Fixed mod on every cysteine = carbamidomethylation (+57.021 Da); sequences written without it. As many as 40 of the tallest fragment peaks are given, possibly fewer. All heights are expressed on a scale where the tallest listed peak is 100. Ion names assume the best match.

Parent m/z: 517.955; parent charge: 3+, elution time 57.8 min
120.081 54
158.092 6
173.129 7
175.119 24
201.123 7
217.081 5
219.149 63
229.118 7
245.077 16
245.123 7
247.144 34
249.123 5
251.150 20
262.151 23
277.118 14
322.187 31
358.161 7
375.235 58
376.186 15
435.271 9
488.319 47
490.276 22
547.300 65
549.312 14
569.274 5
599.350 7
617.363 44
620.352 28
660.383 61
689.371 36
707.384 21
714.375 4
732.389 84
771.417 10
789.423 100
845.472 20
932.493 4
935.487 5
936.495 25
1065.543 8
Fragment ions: {"175.119": "y1 +R", "262.151": "y2 +S", "375.235": "y3 +L", "488.319": "y4 +I", "617.363": "y5 +E", "732.389": "y6 +D", "845.472": "y7 +L", "251.150": "b2 +LH", "322.187": "b3 +A", "435.271": "b4 +I", "549.312": "b5 +N", "620.352": "b6 +A", "707.384": "b7 +S", "935.487": "b9 +LD", "689.371": "b13^2", "158.092": "y1-17", "245.123": "y2-17", "599.350": "y5-18", "714.375": "y6-18", "173.129": "int SL-28", "201.123": "int SL", "217.081": "int DE-28", "229.118": "int LD", "245.077": "int DE", "358.161": "int LDE"}
Peptide candidates:
1. LHAINASLDEILSR (99%)
Elemental formula: C67H114N20O22
Calculated mass: 1550.8417 Da
Share of listed intensity explained: 52%
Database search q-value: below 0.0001
Taxon: Sordaria macrospora
Precursor neutral mass: 1550.843 Da

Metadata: The sample material stems from Sordaria macrospora. Cleavage enzyme: trypsin.